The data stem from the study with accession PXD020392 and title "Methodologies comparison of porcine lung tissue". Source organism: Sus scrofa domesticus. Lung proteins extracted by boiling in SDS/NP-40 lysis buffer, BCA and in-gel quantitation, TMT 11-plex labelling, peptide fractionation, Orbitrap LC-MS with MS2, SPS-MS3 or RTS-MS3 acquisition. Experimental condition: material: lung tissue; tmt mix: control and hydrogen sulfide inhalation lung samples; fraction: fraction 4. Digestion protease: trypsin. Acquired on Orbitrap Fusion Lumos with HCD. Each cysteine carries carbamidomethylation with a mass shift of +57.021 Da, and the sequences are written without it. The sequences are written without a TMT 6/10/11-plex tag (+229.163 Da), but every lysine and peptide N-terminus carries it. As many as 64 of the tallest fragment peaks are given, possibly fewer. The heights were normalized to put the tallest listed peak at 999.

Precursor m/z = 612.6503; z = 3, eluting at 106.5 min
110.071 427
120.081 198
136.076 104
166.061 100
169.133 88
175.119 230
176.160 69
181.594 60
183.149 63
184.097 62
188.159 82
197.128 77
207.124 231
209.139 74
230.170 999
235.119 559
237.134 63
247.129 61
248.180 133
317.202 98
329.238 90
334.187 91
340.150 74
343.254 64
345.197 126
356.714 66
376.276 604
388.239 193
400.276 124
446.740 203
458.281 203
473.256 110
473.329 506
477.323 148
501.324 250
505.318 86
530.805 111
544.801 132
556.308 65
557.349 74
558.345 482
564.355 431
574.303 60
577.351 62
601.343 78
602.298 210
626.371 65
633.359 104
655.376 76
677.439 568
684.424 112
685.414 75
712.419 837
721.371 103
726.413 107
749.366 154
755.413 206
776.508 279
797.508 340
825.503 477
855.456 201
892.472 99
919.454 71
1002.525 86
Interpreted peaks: immonium H 110.07, immonium F 120.08, cleaved tag 230.17, y1 376.28, y2 473.33, b3-CH4SO 556.31, b8++ 602.30, y3 633.36, b4-CH4SO 655.38, y10-H2O++ 721.37, b5-CH4SO 726.41, b6-CH4SO 855.46, b6 919.45, b7-CH4SO 1002.53
Potential peptides:
  M(+15.99)WGVAEFHCPK 0.90
Mods: oxidation on M1
Molecular formula: C78[13C]8H128N18[15N]2O20S2
Mass error: +1.4 ppm
Share of listed intensity explained: 30%
Cleavages seen: 4 of 10
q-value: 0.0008
Precursor neutral mass: 1834.929 Da
Order taken from the database: M1-E6, F7-H8
Likely interfering peptide: SALGPGIPHVISTK, charge 3, m/z 612.38; its peaks: b2 388.24, y2 477.32, b3 501.32, b4 558.35, y3 564.36, y4 677.44, b6 712.42, y5 776.51, b7 825.50